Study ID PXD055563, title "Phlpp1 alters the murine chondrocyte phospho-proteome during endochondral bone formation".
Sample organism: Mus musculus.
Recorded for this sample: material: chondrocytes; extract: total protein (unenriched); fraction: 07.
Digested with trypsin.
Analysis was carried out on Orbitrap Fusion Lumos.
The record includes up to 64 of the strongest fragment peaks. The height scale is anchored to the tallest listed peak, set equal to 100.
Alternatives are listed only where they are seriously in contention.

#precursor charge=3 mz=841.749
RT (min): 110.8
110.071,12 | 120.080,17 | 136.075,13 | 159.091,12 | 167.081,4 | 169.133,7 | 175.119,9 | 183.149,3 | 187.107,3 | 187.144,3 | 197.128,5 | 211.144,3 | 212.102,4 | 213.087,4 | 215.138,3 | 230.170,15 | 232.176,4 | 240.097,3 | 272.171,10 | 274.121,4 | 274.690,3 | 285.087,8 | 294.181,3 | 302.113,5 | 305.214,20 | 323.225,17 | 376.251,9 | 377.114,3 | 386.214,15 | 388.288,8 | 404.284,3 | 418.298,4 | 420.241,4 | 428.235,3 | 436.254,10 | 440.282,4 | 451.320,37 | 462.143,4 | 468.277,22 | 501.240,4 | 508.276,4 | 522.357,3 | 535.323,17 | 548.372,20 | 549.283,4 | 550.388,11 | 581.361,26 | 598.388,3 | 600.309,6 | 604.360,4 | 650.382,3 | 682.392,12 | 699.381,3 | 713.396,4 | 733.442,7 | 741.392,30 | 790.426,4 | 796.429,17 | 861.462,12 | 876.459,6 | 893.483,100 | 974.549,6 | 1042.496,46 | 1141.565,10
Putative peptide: (tmtpro)-YLC(cam)WDVLC(cam)TDPPVVDNPR (0.99)
PTMs: a TMTpro tag on the N-terminus, carbamidomethylation on C3 and carbamidomethylation on C8; Molecular formula: C106[13C]7H172N26[15N]2O33S2; Bonds covered: 13 of 17; From protein: Lysosomal alpha-mannosidase (Man2b1, O09159); Protein positions: 266-283; Neutral mass: 2522.225 Da
Identified fragments: y8+ (893.48), b5+ (1042.50), b3+ (741.39), b2+ (581.36), b1+ (468.28), tag ion (305.21), y7+ (796.43), y3+ (386.21), imm. Y (136.08), imm. W (159.09), y2+ (272.17), b6+ (1141.57), y1+ (175.12), internal-PV-CO (169.13), y5+ (600.31), y8-NH3+ (876.46), internal-PV (197.13), internal-WD (302.11), y4+ (501.24), a1+ (440.28), a3+ (713.40), internal-PPVVD (508.28), internal-LC(cam) (274.12), internal-C(cam)WD (462.14), internal-DP (213.09), internal-NP (212.10), y6+ (699.38), internal-PPV (294.18), internal-C(cam)TD (377.11)